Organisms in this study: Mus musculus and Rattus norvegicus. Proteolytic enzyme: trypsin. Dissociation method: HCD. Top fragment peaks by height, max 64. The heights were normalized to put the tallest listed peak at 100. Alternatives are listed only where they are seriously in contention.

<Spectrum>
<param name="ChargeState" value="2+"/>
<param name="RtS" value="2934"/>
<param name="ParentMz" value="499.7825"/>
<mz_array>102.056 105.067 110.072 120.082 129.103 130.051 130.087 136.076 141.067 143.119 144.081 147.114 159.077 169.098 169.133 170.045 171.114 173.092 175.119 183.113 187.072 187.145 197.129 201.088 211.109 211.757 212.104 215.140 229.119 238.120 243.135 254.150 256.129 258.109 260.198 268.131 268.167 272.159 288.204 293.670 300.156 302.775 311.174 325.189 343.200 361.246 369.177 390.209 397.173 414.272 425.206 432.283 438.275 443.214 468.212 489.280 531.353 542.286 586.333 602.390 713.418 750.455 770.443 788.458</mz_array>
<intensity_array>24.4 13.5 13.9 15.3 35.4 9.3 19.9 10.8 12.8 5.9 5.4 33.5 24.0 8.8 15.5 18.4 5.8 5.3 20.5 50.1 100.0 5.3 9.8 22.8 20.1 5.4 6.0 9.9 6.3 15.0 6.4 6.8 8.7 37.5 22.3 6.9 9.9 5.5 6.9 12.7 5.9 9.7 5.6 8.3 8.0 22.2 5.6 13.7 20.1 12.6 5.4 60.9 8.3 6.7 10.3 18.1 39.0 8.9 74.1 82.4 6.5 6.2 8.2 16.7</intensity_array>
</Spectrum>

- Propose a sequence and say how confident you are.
  [Gln->pyro-Glu]-QVGEAVATLK
Probability: 0.99

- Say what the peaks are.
  y1 +K at 147.11; y2 +L at 260.20; y3 +T at 361.25; y4 +A at 432.28; y5 +V at 531.35; y6 +A at 602.39; y8 +GE at 788.46; b2 +[Gln->pyro-Glu]-QV at 211.11; b3 +G at 268.13; b4 +E at 397.17; b5 +A at 468.21; y1-H2O at 129.10; y1-NH3 at 130.09; y4-H2O at 414.27; y7-H2O at 713.42; y8-H2O at 770.44; a2 at 183.11; a4 at 369.18; int GEA at 258.11; int EAV at 300.16; int AVAT at 343.20; E immonium at 102.06

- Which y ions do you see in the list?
  y1, y2, y3, y4, y5, y6 and y8.